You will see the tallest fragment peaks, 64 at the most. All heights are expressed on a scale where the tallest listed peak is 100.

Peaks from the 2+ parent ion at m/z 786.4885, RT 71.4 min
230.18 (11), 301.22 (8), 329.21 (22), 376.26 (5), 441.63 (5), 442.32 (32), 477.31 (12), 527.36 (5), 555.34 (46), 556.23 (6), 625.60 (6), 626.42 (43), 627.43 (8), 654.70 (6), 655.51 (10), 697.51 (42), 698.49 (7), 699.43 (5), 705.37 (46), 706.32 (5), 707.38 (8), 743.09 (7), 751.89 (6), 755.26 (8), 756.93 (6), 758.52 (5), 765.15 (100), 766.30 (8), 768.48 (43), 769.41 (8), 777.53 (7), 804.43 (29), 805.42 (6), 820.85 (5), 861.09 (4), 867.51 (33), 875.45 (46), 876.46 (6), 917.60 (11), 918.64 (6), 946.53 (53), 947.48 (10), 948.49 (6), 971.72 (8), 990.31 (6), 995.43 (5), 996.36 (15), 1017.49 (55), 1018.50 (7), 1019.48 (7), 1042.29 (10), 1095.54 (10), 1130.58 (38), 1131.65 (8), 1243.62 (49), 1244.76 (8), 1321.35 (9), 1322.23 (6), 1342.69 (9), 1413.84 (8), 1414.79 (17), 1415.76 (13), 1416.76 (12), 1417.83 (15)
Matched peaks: 376.26 -> y1 +K[TMT6plex]; 477.31 -> y2 +T; 705.37 -> y3 +C[Nethylmaleimide]; 804.43 -> y4 +V; 875.45 -> y5 +A; 946.53 -> y6 +A; 1017.49 -> y7 +A; 1130.58 -> y8 +L; 1243.62 -> y9 +L; 329.21 -> b1 +[TMT6plex]-V; 442.32 -> b2 +L; 555.34 -> b3 +L; 626.42 -> b4 +A; 697.51 -> b5 +A; 768.48 -> b6 +A; 867.51 -> b7 +V; 1095.54 -> b8 +C[Nethylmaleimide]; 301.22 -> a1; 527.36 -> a3; 777.53 -> precursor-H2O(2+); 556.23 -> b3 iso1; 627.43 -> b4 iso1; 698.49 -> b5 iso1; 706.32 -> y3 iso1; 769.41 -> b6 iso1; 805.42 -> y4 iso1; 876.46 -> y5 iso1; 947.48 -> y6 iso1; 1018.50 -> y7 iso1; 1131.65 -> y8 iso1; 1244.76 -> y9 iso1
Proposed sequence: [TMT6plex]-VLLAAAVC[Nethylmaleimide]TK[TMT6plex]
Confidence: 99%
Lower-ranked matches: nothing close
Elemental formula: C66[13C]8H128N14[15N]2O18S
Calculated monoisotopic mass: 1570.9522 Da
Error: +6.5 ppm
Matched intensity: 66%
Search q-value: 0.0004
Source protein: Coatomer subunit delta (Arcn1, Q5XJY5)
Species: Mus musculus
Residues whose order the peaks leave open: none

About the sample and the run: Sampled organism(s): Mus musculus. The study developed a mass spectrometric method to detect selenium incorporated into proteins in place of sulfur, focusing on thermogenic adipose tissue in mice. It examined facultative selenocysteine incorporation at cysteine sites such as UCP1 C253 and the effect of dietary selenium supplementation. Protease: trypsin. Mass spectrometer: LTQ Orbitrap Velos. Fragmentation method: CID. MS2 resolution: low (0.5 m/z tolerance).